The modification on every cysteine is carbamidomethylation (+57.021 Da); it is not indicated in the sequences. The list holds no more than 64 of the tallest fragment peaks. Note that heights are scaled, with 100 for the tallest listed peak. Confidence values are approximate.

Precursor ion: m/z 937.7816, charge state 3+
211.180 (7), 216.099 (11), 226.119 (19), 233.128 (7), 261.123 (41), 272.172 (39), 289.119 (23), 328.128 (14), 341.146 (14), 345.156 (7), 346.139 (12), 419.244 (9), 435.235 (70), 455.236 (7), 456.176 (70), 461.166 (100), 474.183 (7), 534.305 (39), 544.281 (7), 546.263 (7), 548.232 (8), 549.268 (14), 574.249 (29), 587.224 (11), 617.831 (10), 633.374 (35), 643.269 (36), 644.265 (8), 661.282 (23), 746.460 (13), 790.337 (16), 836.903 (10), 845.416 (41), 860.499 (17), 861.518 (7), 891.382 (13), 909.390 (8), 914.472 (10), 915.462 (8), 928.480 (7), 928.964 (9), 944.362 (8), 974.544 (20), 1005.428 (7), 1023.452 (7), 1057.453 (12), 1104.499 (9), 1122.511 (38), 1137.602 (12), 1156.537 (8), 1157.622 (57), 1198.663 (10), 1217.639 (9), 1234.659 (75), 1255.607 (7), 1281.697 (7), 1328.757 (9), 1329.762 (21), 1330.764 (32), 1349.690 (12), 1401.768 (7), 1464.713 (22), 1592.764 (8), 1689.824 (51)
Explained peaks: y2 (272.172); y3 (435.235); y4 (534.305); y5 (633.374); y6 (746.460); y7 (860.499); y8 (974.544); y9 (1137.602); y10 (1234.659); y10^2 (617.831); y11 (1349.690); y12 (1464.713); y13 (1592.764); y14 (1689.824); y14^2 (845.416); b2 (289.119); b3 (346.139); b4 (461.166); b5 (574.249); b6 (661.282); b8 (909.390); b9 (1023.452); b10 (1122.511); y10-NH3 (1217.639); y14-NH3^2 (836.903); b3-H2O (328.128); b6-H2O (643.269); b7-H2O (790.337); b8-H2O (891.382); b9-H2O (1005.428); b10-H2O (1104.499); a2 (261.123); internal-TN (216.099); internal-PQ (226.119); internal-PQD (341.146); internal-PQDD (456.176)
Proposed peptide: (+26)-DFGDLSFTNVPQDDPYNNLVVYPR (high, 85%) / something unlisted (very low, 15%)
Mass error: +1.5 ppm
Bond coverage: 20 of 23
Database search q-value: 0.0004
Protein: Arginase-2, mitochondrial (Arg2, O08691)
Position in protein: 67-90
Protein's organism: Mus musculus
Precursor neutral mass: 2810.323 Da
Stretches of unproven order: D1-F2, F7-T8, P23-R24

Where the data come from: The sample analysed here came from Mus musculus. Recorded for this sample: strain: C57BL/6; material: jejunum enterocytes. Proteins were cut into peptides with trypsin. Ions fragmented via HCD.